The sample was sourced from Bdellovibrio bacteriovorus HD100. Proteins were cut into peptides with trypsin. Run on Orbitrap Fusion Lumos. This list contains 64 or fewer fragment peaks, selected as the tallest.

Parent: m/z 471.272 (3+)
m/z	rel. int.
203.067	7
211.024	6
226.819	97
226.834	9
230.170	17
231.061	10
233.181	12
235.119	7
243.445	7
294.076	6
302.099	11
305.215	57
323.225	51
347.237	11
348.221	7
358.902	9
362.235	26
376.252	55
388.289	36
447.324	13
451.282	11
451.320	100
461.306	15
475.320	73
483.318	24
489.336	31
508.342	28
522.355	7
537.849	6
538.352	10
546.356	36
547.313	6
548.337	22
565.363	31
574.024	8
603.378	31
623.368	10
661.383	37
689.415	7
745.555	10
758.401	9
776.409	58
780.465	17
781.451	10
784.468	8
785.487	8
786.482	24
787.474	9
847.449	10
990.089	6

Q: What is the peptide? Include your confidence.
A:
- [+304.2071]-GLADDANK[+304.2071] (firm)

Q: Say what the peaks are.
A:
m/z 302.099: int(ADD)
m/z 305.215: cleaved tag
m/z 362.235: b1
m/z 447.324: a2
m/z 451.320: y1
m/z 475.320: b2
m/z 546.356: b3
m/z 548.337: y2-NH3
m/z 565.363: y2
m/z 661.383: b4
m/z 758.401: b5-H2O
m/z 776.409: b5
m/z 847.449: b6

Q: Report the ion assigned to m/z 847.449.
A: The ion at m/z 847.449 is b6, corresponding to the first 6 residues (GLADDA), charge 1+.

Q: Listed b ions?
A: b1, b2, b3, b4, b5 and b6.

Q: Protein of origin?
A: Methionine--tRNA ligase (metG, Q6MMA3), residues 444 to 451.

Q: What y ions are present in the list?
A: y1 and y2.